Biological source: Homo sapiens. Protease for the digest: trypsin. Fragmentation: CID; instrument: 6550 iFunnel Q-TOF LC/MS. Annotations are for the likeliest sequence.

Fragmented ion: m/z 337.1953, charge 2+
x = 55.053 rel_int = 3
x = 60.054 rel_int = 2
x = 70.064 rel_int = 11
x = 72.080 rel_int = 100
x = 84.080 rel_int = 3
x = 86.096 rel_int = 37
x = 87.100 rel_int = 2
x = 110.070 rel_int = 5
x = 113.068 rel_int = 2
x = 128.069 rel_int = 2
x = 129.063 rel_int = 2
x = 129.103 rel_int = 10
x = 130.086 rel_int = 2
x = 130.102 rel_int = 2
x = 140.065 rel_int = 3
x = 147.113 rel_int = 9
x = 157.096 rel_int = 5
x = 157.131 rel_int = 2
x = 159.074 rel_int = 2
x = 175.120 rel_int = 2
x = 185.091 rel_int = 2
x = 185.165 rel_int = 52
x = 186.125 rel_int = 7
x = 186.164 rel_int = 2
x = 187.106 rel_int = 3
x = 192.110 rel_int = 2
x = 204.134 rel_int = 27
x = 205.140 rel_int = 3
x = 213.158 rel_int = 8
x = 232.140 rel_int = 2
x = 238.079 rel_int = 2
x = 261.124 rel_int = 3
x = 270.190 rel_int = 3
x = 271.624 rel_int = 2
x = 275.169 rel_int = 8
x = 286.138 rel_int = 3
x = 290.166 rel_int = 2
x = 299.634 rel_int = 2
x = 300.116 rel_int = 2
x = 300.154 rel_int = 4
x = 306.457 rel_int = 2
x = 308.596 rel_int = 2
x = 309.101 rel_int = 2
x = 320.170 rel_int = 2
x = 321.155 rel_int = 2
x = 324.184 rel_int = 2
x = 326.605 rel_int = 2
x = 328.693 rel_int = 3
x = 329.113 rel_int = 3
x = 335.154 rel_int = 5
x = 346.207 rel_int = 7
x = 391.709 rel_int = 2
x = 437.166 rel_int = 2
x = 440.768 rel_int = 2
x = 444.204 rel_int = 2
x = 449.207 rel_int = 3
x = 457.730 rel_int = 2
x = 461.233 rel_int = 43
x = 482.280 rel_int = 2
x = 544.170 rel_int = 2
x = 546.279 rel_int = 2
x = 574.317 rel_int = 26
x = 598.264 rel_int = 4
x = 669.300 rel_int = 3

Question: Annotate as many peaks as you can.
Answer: y1 +K at 147.113, y2 +G at 204.134, y3 +A at 275.169, y4 +A at 346.207, y5 +D at 461.233, y6 +L at 574.317, b2 +VL at 213.158, y1-H2O at 129.103, y1-NH3 at 130.086, y2-NH3 at 187.106, y5-NH3 at 444.204, a2 at 185.165, int LDA at 300.154, imm V at 72.080, imm K-NH3 at 84.080, imm L/I at 86.096, imm L/I+i at 87.100

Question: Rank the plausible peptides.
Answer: VLDAAGK - firm

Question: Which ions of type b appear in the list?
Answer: b2.